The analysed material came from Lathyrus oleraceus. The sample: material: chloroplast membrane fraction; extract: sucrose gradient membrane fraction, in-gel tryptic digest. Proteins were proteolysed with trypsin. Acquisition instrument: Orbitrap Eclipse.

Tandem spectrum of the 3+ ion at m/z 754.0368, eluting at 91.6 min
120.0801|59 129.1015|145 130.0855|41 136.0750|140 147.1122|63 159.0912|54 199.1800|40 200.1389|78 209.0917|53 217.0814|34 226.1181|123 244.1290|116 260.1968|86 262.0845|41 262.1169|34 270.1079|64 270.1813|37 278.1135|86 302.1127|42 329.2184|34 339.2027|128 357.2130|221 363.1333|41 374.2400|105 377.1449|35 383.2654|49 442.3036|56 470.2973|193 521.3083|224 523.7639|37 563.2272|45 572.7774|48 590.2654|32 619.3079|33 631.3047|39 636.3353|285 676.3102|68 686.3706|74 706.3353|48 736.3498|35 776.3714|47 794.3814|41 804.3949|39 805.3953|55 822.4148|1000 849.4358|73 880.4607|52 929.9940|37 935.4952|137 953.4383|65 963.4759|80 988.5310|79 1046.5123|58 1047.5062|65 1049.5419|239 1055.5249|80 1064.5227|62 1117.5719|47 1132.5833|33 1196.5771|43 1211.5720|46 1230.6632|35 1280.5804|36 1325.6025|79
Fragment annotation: y1 +K (147.1122), y2 +L (260.1968), y3 +N (374.2400), y4 +F (521.3083), y5 +D (636.3353), y6 +W (822.4148), y7 +I (935.4952), y8 +N (1049.5419), y9 +M[+15.9949] (1196.5771), y11^2 +NT (706.3353), b2 +DK (244.1290), b3 +L (357.2130), b4 +I (470.2973), b6 +SE (686.3706), b7 +Y (849.4358), b8 +N (963.4759), b9 +T (1064.5227), b10 +M[+15.9949] (1211.5720), b11 +N (1325.6025), y1-18 (129.1015), y1-17 (130.0855), y5-17 (619.3079), y6-17 (805.3953), y9-64 (1132.5833), b2-18 (226.1181), b3-18 (339.2027), b9-18 (1046.5123), b9-17 (1047.5062), b9-18^2 (523.7639), a3 (329.2184), a4 (442.3036), int. SE (217.0814), int. M[+15.9949]N (262.0845), int. FN (262.1169), int. YN (278.1135), int. WD (302.1127), int. NTM[+15.9949] (363.1333), int. DFN (377.1449), int. WDFN (563.2272), F immonium (120.0801), Y immonium (136.0750), W immonium (159.0912)
Best hit: DKLISEYNTM[+15.9949]NIWDFNLK
Reliability: 99%
Also possible: none
PTMs: oxidation on M10; Formula: C102H154N24O32S; Monoisotopic mass: 2259.0882 Da; Error: +0.2 ppm; Backbone bonds with an ion: 15 of 17; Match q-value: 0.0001; Taxon: Pisum sativum; Order not shown by the fragments: D1-K2, S5-E6